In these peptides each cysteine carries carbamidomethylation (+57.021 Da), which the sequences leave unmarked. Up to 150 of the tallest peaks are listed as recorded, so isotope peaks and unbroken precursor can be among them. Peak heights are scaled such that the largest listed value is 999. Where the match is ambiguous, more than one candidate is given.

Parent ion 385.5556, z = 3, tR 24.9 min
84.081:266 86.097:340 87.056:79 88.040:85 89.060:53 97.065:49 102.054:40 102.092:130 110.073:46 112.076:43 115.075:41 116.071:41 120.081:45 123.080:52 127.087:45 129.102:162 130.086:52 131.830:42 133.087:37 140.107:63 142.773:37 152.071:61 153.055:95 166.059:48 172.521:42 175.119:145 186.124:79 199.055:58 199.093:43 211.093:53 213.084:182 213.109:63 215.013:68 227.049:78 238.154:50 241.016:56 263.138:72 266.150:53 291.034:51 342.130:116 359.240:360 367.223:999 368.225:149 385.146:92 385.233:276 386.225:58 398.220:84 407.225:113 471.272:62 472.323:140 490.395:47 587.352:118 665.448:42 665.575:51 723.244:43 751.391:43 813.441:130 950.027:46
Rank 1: NVKPEDIK[Propionyl]R [90%]
PTMs: propionylation on K8; Molecular formula: C50H87N15O16; Calculated mass: 1153.6455 Da; Precursor mass error: -0.5 ppm; Protein's organism: Mus musculus; Measured neutral mass: 1153.645 Da; Order taken from the database: N1-V2, P4-E5
Peak annotations: 175.119 is y1, 359.240 is y2, 472.323 is y3, 587.352 is y4, 813.441 is y6, 407.225 is y6 2+, 471.272 is y7 2+, 398.220 is y6-H2O 2+, 87.056 is a1, 186.124 is a2, 342.130 is internal PED, 84.081 is K-NH3 immonium, 86.097 is L/I immonium, 88.040 is D immonium, 102.054 is E immonium

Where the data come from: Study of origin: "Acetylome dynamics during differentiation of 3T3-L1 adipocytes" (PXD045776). The sample was sourced from Mus musculus. Sample conditions: strain: 3T3-L1; material: differentiating adipocyte cells; extract: acetyl-lysine peptide immunoaffinity enrichment. The peptides come from proteins digested with trypsin. MS instrument: Q Exactive HF.